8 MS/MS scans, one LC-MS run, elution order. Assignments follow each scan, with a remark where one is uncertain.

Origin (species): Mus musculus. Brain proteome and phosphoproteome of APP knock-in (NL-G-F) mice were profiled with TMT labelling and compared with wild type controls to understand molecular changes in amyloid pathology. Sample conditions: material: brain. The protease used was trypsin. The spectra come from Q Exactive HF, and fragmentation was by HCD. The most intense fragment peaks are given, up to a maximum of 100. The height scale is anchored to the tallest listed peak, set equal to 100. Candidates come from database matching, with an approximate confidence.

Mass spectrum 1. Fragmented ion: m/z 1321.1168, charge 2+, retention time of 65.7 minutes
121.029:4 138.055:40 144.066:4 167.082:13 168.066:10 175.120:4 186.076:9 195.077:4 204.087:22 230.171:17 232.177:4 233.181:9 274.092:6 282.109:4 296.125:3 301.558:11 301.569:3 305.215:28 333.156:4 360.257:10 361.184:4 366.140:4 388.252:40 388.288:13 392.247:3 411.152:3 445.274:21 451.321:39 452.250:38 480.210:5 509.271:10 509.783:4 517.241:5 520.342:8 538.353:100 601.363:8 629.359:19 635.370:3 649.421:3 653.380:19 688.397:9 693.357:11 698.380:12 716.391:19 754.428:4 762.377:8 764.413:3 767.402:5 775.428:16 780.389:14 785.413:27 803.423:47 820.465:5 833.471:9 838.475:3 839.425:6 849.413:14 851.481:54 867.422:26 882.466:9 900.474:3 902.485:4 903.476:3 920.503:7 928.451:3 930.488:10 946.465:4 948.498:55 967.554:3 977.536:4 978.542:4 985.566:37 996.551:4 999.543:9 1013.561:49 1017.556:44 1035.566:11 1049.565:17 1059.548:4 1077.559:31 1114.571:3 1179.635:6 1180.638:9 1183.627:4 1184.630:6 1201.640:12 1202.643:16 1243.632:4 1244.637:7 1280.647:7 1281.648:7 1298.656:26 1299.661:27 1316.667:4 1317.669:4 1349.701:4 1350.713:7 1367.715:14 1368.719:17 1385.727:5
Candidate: [+304.2071]-M[+15.9949]GPSSSPIPS[+79.9663]PSPS[+79.9663]PTDSK[+304.2071] selected as M+1
Confidence: 85%
Alternative assignments: [+304.2071]-M[+15.9949]GPSSSPIPS[+79.9663]PS[+79.9663]PSPTDSK[+304.2071] selected as M+1 (confidence 10%)
Protein: Protein kinase C gamma type (Prkcg, P63318)
Position in protein: 317-335
Neutral mass: 2640.219 Da (M+1 peak)
Matched peaks, assuming the first:
  305.215 tag ion
  445.274 b2-CH4SO
  451.321 y1
  452.250 b1
  509.271 b2
  520.342 y2-H2O
  538.353 y2
  629.359 b4-CH4SO
  635.370 y3-H2O
  653.380 y3
  693.357 b4
  716.391 b5-CH4SO
  754.428 y4
  762.377 b5-H2O
  780.389 b5
  803.423 b6-CH4SO
  833.471 y5-H2O
  839.425 a6
  849.413 b6-H2O
  851.481 y5
  867.422 b6
  900.474 b7-CH4SO
  920.503 y6-H3PO4
  946.465 b7-H2O
  1013.561 b8-CH4SO
  1017.556 y7-H3PO4
  1049.565 a8
  1059.548 b8-H2O
  1077.559 b8
  1201.640 y9-H3PO4
  1202.643 y9-H3PO4 isotope
  1243.632 b10-H3PO4
  1244.637 b10-H3PO4 isotope

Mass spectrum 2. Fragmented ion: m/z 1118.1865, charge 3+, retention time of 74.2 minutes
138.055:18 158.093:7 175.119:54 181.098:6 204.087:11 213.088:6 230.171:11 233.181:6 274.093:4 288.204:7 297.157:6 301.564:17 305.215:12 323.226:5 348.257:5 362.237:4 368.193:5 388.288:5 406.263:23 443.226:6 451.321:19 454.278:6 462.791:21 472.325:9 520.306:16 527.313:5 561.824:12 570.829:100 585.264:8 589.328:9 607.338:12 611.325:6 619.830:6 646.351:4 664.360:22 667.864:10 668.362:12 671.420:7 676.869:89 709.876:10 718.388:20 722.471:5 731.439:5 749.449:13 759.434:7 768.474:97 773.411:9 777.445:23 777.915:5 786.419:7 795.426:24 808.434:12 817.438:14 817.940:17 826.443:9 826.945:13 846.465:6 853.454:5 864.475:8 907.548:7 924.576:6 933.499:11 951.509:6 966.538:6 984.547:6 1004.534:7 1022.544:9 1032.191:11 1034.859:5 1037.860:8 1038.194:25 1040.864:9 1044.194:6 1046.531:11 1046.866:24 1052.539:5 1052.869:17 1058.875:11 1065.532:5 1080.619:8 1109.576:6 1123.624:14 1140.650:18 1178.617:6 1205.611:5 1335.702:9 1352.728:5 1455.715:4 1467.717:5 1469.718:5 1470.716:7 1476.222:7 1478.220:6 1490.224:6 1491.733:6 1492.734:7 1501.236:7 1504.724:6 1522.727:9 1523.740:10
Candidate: [+304.2071]-TNSGISSASGGS[+79.9663]TEPTT[+79.9663]PDSERPAQALLR selected as M+1
Confidence: 45%
Alternative assignments: [+304.2071]-TNSGISSASGGST[+79.9663]EPTT[+79.9663]PDSERPAQALLR selected as M+1 (confidence 35%); [+304.2071]-TNSGISSAS[+79.9663]GGSTEPTT[+79.9663]PDSERPAQALLR selected as M+1 (confidence 15%)
Protein: Ral GTPase-activating protein subunit beta (Ralgapb, Q8BQZ4)
Position in protein: 708-736
Neutral mass: 3351.538 Da (M+1 peak)
Matched peaks, assuming the first:
  158.093 y1-NH3
  175.119 y1
  213.088 internal PD
  288.204 y2
  297.157 internal PAQ
  305.215 tag ion
  368.193 internal PAQA
  406.263 b1
  454.278 y8-NH3++
  462.791 y8++
  472.325 y4
  520.306 b2
  527.313 y9++
  561.824 y10-H2O++
  570.829 y10++
  585.264 internal PDSER
  589.328 b3-H2O
  607.338 b3
  619.830 y11-NH3++
  646.351 b4-H2O
  664.360 b4
  667.864 y12-H2O++
  668.362 y12-NH3++
  671.420 y6
  676.869 y12++
  718.388 y13-H3PO4++
  749.449 a5
  759.434 b5-H2O
  768.474 y7
  777.445 b5
  817.438 y15-H3PO4++
  817.940 y15-H3PO4++ isotope
  846.465 b6-H2O
  864.475 b6
  907.548 y8-NH3
  924.576 y8
  933.499 b7-H2O
  951.509 b7
  1004.534 b8-H2O
  1022.544 b8
  1109.576 b9
  1123.624 y10-NH3
  1140.650 y10
  1205.611 b11-H2O
  1335.702 y12-NH3
  1352.728 y12
  1522.727 b14-H3PO4
  1523.740 b14-H3PO4 isotope

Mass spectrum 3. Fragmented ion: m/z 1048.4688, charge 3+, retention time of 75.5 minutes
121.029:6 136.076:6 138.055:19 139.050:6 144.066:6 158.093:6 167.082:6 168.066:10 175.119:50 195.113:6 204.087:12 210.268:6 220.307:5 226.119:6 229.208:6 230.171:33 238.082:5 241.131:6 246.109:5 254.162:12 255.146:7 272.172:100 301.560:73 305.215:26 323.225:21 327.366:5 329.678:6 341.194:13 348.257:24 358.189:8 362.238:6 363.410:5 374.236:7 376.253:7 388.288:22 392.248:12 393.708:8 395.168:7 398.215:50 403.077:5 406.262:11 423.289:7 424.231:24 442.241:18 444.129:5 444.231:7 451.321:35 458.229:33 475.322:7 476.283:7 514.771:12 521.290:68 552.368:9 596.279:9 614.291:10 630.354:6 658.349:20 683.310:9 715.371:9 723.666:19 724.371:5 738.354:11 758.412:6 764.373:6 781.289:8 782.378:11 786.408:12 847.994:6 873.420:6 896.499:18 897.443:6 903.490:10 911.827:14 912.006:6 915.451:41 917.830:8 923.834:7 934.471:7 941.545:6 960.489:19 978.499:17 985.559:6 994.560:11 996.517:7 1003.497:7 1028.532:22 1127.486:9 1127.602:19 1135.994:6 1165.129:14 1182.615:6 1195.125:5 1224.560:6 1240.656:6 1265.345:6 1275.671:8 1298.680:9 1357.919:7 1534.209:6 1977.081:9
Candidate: [+304.2071]-TDHGAEIVY[+79.9663]K[+304.2071]S[+79.9663]PVVS[+79.9663]GDTS[+79.9663]PR
Confidence: 95%
Precursor error: +4.2 ppm
Protein: Microtubule-associated protein tau (Mapt, P10637)
Position in protein: 678-698
Neutral mass: 3142.385 Da
Matched peaks:
  136.076 Y immonium
  158.093 y1-NH3
  175.119 y1
  254.162 y2-H2O
  255.146 y2-NH3
  272.172 y2
  305.215 tag ion
  329.678 b3++
  341.194 y3-H3PO4
  358.189 b4++
  393.708 b5++
  395.168 internal HGAE
  406.262 b1
  442.241 y4-H3PO4
  458.229 b6++
  514.771 b7++
  521.290 b2
  614.291 y6-H3PO4
  630.354 a3
  658.349 b3
  715.371 b4
  758.412 a5
  781.289 y7-H3PO4
  786.408 b5
  897.443 b6-H2O
  915.451 b6
  1028.532 b7
  1127.602 b8

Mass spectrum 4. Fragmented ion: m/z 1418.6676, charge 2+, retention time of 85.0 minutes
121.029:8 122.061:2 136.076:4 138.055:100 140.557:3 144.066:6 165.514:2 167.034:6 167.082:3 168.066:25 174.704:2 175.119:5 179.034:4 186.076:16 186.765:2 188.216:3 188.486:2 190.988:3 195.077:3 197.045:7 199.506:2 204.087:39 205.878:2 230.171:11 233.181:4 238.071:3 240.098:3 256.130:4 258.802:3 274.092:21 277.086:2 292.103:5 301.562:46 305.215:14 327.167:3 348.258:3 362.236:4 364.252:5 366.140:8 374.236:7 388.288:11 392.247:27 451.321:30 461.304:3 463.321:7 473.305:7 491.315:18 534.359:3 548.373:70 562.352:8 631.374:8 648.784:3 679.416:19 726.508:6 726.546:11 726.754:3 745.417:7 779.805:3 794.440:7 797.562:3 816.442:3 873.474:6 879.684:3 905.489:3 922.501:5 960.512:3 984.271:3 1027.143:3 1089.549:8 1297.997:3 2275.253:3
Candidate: [+304.2071]-SVAS[+79.9663]NQSEM[+15.9949]EYSSLQDMPK[+304.2071] selected as M+1
Confidence: 90%
Protein: Cell cycle and apoptosis regulator protein 2 (Ccar2, Q8VDP4)
Position in protein: 674-692
Neutral mass: 2835.321 Da (M+1 peak)
Matched peaks:
  136.076 Y immonium
  305.215 tag ion
  364.252 a1
  392.247 b1
  451.321 y1
  463.321 a2
  473.305 b2-H2O
  491.315 b2
  534.359 a3
  548.373 y2
  562.352 b3
  631.374 b4-H3PO4
  679.416 y3
  745.417 b5-H3PO4
  794.440 y4
  873.474 b6-H3PO4
  922.501 y5
  960.512 b7-H3PO4
  1089.549 b8-H3PO4

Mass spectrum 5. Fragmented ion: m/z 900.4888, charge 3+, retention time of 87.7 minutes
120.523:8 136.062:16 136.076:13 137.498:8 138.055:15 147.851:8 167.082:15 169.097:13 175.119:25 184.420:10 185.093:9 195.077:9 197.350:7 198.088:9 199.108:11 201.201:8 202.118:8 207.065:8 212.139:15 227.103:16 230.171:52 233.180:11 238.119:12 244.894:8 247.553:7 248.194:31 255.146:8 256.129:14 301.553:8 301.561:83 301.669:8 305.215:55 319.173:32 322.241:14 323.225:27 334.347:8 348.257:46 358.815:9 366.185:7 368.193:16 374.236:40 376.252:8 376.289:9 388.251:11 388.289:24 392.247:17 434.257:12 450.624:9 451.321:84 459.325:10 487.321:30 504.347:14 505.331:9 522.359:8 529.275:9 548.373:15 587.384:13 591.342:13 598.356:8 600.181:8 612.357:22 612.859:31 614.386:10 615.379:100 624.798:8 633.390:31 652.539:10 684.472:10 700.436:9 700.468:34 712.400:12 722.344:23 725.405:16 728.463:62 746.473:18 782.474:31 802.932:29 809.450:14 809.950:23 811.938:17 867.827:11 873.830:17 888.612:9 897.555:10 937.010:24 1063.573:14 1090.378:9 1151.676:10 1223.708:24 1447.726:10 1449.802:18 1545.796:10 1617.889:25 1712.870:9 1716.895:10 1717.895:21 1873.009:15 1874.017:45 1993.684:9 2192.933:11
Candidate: [+304.2071]-SLQLPAS[+79.9663]PAPEPSTRPAYK[+304.2071] selected as M+1
Confidence: 90%
Alternative assignments: [+304.2071]-S[+79.9663]LQLPASPAPEPSTRPAYK[+304.2071] selected as M+1 (confidence 5%)
Protein: Pleckstrin homology domain-containing family A member 6 (Plekha6, Q7TQG1)
Position in protein: 967-985
Neutral mass: 2698.445 Da (M+1 peak)
Matched peaks, assuming the first:
  136.076 Y immonium
  305.215 tag ion
  392.247 b1
  451.321 y1
  487.321 b2-H2O
  505.331 b2
  612.357 y8++
  612.859 y8++ isotope
  614.386 y2
  615.379 b3-H2O
  633.390 b3
  725.405 y10++
  728.463 b4-H2O
  746.473 b4
  782.474 y4
  809.450 y12++
  809.950 y12++ isotope
  1151.676 b9-H3PO4
  1223.708 y8
  1449.802 y10
  1617.889 y12

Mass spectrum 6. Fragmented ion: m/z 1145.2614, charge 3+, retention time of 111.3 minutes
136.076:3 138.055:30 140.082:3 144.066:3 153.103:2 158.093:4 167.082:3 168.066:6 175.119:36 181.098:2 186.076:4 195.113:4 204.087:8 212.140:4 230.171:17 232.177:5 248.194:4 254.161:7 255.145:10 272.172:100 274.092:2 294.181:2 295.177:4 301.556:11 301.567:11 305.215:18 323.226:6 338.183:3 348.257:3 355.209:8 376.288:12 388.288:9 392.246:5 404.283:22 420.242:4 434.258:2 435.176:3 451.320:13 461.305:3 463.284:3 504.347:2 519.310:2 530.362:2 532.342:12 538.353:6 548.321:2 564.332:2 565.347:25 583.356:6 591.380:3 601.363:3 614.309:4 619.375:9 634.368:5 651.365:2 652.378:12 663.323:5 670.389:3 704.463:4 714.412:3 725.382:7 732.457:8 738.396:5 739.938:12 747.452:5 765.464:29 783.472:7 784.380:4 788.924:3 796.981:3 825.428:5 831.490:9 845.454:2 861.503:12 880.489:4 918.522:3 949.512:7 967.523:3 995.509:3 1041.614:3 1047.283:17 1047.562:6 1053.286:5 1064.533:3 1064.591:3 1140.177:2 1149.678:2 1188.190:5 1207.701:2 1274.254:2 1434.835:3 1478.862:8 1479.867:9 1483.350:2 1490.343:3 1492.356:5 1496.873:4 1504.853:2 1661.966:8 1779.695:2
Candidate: [+304.2071]-VQSLEGEK[+304.2071]LS[+79.9663]PK[+304.2071]S[+79.9663]DISPLT[+79.9663]PR
Confidence: 98%
Precursor error: +2.7 ppm
Protein: Microtubule-associated protein 1B (Map1b, P14873)
Position in protein: 1766-1786
Neutral mass: 3432.762 Da
Matched peaks:
  158.093 y1-NH3
  175.119 y1
  254.161 y2-H2O
  255.145 y2-NH3
  272.172 y2
  305.215 tag ion
  355.209 y3-H3PO4
  376.288 a1
  404.283 b1
  435.176 y3-H2O
  504.347 a2
  530.362 internal PK[+304.2071]
  532.342 b2
  565.347 y5-H3PO4
  591.380 a3
  601.363 b3-H2O
  619.375 b3
  652.378 y6-H3PO4
  663.323 y5
  704.463 a4
  732.457 b4
  765.464 y7-H3PO4
  788.924 y11-H3PO4++
  796.981 b9++
  831.490 b10-H3PO4++
  861.503 b5
  918.522 b6
  1047.562 b7
  1479.867 b8
  1661.966 b10-H3PO4

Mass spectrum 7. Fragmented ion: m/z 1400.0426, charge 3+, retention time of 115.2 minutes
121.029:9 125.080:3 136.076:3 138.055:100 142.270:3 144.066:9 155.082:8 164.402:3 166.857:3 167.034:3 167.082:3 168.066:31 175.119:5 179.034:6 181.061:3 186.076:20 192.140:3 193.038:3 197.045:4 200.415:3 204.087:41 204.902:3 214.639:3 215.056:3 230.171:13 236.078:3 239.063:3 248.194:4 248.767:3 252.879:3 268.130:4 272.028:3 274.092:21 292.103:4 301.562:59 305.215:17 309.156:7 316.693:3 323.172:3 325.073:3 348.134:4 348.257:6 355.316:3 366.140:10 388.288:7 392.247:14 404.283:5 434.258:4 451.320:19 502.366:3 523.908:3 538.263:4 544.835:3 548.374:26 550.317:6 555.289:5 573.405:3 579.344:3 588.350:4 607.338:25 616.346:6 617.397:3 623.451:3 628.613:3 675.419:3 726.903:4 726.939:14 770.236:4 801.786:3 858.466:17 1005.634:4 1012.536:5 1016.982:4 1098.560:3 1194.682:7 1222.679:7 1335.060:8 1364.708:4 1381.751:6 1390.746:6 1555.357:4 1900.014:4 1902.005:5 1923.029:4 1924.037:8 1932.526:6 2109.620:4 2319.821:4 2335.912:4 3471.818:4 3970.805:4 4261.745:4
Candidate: [+304.2071]-STGGPPGPGPLPGPQGLSSSSGS[+79.9663]RELLGAELRTS[+79.9663]PK[+304.2071] selected as M+1
Confidence: 10%
Alternative assignments: [+304.2071]-STGGPPGPGPLPGPQGLSSSSGSRELLGAELRT[+79.9663]S[+79.9663]PK[+304.2071] selected as M+1 (confidence 5%); [+304.2071]-STGGPPGPGPLPGPQGLS[+79.9663]SSSGSRELLGAELRTS[+79.9663]PK[+304.2071] selected as M+1 (confidence 5%); [+304.2071]-STGGPPGPGPLPGPQGLSS[+79.9663]SSGSRELLGAELRTS[+79.9663]PK[+304.2071] selected as M+1 (confidence 5%)
Neutral mass: 4197.106 Da (M+1 peak)
Matched peaks, assuming the first:
  305.215 tag ion
  392.247 b1
  451.320 y1
  548.374 y2
  550.317 b3
  579.344 a4
  607.338 b4
  617.397 y3-H3PO4
  858.466 b7
  1012.536 b9
  1194.682 a11
  1222.679 b11
  1923.029 y14-H3PO4
  1924.037 y14-H3PO4 isotope

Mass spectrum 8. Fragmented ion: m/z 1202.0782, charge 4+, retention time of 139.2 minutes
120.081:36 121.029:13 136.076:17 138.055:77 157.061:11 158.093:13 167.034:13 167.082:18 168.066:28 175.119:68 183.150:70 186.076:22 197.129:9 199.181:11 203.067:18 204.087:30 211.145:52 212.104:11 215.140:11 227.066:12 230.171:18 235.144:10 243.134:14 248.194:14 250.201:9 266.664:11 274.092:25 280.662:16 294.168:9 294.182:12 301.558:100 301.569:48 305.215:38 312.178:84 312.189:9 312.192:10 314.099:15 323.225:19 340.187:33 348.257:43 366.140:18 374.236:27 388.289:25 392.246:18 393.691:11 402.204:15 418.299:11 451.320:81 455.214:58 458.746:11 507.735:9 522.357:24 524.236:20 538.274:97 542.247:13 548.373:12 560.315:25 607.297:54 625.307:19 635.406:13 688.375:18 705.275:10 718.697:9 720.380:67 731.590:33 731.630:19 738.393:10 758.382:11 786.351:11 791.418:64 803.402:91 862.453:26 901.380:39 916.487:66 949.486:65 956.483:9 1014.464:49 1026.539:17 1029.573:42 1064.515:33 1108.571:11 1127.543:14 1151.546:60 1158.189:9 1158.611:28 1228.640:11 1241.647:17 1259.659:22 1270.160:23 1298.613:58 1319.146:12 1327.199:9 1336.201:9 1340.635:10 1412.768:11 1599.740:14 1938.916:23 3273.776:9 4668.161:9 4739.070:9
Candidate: [+304.2071]-S[+79.9663]WQDLIETPLTSSGLHYLQTLPLEDSVFSDSAAIS[+79.9663]PEHR selected as M+1
Confidence: 99%
Protein: Connector enhancer of kinase suppressor of ras 2 (Cnksr2, Q80YA9)
Position in protein: 767-805
Neutral mass: 4804.284 Da (M+1 peak)
Matched peaks:
  120.081 F immonium
  136.076 Y immonium
  158.093 y1-NH3
  175.119 y1
  183.150 internal PL-CO
  197.129 internal LT-H2O
  203.067 internal DS
  211.145 internal PL
  215.140 internal LT
  243.134 internal IE
  294.168 y2-H2O
  294.182 internal TPL-H2O
  305.215 tag ion
  312.178 y2
  312.192 internal TPL
  340.187 internal PLE
  455.214 internal PLED
  524.236 y9++
  538.274 y4
  542.247 internal PLEDS
  560.315 b2-H3PO4
  607.297 y5-H3PO4
  688.375 b3-H3PO4
  705.275 y5
  720.380 y6-H3PO4
  786.351 b3
  791.418 y7-H3PO4
  803.402 b4-H3PO4
  862.453 y8-H3PO4
  901.380 b4
  916.487 b5-H3PO4
  949.486 y9-H3PO4
  1014.464 b5
  1026.539 b16-H3PO4++
  1029.573 b6-H3PO4
  1064.515 y10-H3PO4
  1127.543 b6
  1151.546 y11-H3PO4
  1158.611 b7-H3PO4
  1228.640 b19-H3PO4++
  1259.659 b8-H3PO4
  1298.613 y12-H3PO4
  1319.146 b20-H2O++
  1599.740 y15-H3PO4
  1938.916 y18-H3PO4